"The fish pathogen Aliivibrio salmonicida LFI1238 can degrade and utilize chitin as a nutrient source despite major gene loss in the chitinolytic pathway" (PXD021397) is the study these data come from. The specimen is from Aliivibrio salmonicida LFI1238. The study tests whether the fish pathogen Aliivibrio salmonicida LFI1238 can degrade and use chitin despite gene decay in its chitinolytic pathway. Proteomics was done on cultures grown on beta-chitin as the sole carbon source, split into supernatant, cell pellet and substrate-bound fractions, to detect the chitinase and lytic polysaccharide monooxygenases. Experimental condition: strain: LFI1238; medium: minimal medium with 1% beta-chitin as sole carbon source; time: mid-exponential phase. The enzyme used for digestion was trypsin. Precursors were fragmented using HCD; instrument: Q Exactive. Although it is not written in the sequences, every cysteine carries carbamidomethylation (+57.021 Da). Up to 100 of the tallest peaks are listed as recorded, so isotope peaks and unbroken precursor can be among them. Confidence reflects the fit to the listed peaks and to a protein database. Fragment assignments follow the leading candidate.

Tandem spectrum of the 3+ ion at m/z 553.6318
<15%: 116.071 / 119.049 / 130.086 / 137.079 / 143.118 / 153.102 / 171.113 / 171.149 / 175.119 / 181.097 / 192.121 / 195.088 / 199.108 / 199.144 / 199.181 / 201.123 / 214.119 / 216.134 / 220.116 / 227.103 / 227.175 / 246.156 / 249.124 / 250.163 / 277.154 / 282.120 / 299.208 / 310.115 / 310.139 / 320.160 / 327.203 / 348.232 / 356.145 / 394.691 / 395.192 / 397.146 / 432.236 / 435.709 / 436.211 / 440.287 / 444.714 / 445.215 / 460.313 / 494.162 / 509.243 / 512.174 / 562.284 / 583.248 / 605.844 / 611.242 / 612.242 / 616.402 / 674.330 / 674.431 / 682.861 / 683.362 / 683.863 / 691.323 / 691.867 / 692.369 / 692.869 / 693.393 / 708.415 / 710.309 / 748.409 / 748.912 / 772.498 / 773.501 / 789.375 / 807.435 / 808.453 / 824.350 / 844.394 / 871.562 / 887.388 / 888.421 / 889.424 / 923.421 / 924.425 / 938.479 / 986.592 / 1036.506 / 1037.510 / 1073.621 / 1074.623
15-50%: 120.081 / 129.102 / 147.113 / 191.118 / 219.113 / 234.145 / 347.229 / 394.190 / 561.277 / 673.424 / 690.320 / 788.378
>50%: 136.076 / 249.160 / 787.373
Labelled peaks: 147.11 [y1] | 234.15 [y2] | 347.23 [y3] | 460.31 [y4] | 616.40 [y6] | 673.42 [y7] | 772.50 [y8] | 871.56 [y9] | 986.59 [y10] | 1073.62 [y11] | 605.84 [y12 2+] | 691.87 [y14 2+] | 748.41 [y15 2+] | 277.15 [b2] | 887.39 [b8] | 129.10 [y1-H2O] | 130.09 [y1-NH3] | 216.13 [y2-H2O] | 682.86 [y14-H2O 2+] | 249.16 [a2] | 214.12 [int VGG] | 282.12 [int GHS] | 310.12 [int N(+0.98)GH] | 327.20 [int GGVI] | 397.15 [int N(+0.98)GHS] | 136.08 [immonium Y] | 137.08 [immonium Y isotope] | 250.16 [a2 isotope] | 348.23 [y3 isotope] | 674.43 [y7 isotope] | 683.36 [y14-H2O 2+ isotope] | 683.86 [y14-H2O 2+ 2nd isotope] | 692.37 [y14 2+ isotope] | 692.87 [y14 2+ 2nd isotope] | 748.91 [y15 2+ isotope] | 773.50 [y8 isotope] | 1074.62 [y11 isotope]
Ranking:
* YIN(+0.98)GHSDVVGGVIISK (99%)
Chemical formula: C74H119N19O24 | Bond coverage: 13 of 15 | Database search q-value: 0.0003 | Source protein: Cystathionine gamma-synthase (O-succinylhomoserin (Thiol)-lyase) (metB, B6EMM7) | Residues: 200-215 | Organism: Aliivibrio salmonicida | Precursor neutral mass: 1657.874 Da | Order taken from the database: N3-G4, G11-V12